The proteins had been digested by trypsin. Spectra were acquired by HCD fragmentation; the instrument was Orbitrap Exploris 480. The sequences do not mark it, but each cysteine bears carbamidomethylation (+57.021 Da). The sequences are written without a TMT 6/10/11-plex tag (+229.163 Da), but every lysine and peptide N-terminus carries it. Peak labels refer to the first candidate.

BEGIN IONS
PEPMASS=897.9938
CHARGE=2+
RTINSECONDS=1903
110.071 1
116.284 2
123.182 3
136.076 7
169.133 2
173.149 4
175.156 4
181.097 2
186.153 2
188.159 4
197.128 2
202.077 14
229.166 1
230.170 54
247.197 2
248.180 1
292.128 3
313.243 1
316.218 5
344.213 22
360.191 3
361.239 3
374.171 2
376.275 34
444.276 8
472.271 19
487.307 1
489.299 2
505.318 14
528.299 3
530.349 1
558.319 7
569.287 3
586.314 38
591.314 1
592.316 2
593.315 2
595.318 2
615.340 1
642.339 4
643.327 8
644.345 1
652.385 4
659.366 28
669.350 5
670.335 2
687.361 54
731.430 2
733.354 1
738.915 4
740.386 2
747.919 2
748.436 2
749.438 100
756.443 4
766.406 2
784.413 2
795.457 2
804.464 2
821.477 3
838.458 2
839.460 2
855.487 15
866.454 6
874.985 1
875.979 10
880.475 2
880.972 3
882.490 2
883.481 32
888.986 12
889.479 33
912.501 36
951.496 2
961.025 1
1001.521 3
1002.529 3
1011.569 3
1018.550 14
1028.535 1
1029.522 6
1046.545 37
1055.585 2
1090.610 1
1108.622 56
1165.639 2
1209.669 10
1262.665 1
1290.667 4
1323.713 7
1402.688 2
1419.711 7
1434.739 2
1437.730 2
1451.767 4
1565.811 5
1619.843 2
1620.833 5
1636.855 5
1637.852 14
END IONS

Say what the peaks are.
{"376.275": "y(1)", "505.318": "y(2)", "652.385": "y(3)", "749.438": "y(4)", "912.501": "y(5)", "1011.569": "y(6)", "1108.622": "y(7)", "1209.669": "y(8)", "1323.713": "y(9)", "1451.767": "y(10)", "344.213": "b(1)", "472.271": "b(2)", "586.314": "b(3)", "687.361": "b(4)", "784.413": "b(5)", "883.481": "b(6)", "1046.545": "b(7)", "1290.667": "b(9)", "1419.711": "b(10)", "487.307": "y(2)-18", "731.430": "y(4)-18", "1090.610": "y(7)-18", "1434.739": "y(10)-17", "569.287": "b(3)-17", "669.350": "b(4)-18", "670.335": "b(4)-17", "766.406": "b(5)-18", "866.454": "b(6)-17", "1028.535": "b(7)-18", "1029.522": "b(7)-17", "1402.688": "b(10)-17", "316.218": "a(1)", "444.276": "a(2)", "558.319": "a(3)", "659.366": "a(4)", "855.487": "a(6)", "1018.550": "a(7)", "1262.665": "a(9)", "888.986": "precursor-18^2", "889.479": "precursor-17^2", "169.133": "internal PV-28", "197.128": "internal PV", "360.191": "internal PVY", "374.171": "internal PFE", "733.354": "internal PVYPFE", "136.076": "immonium Y", "230.170": "tag ion"}

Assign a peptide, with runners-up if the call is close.
NQNTPVYPFEK
Conf.: 0.99

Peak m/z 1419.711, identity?
That peak, m/z 1419.711, is b(10): the first 10 residues (NQNTPVYPFE), charge 1+.

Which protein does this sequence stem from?
Anthranilate synthase component 1 (EG352_22440, A0A1Z3VY22, Chryseobacterium indologenes), residues 186 to 196; number of other genes with the same peptide: 2.

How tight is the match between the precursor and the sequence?
The m/z should be 897.9932 in theory, so the error is +0.7 ppm.

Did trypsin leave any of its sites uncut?
None.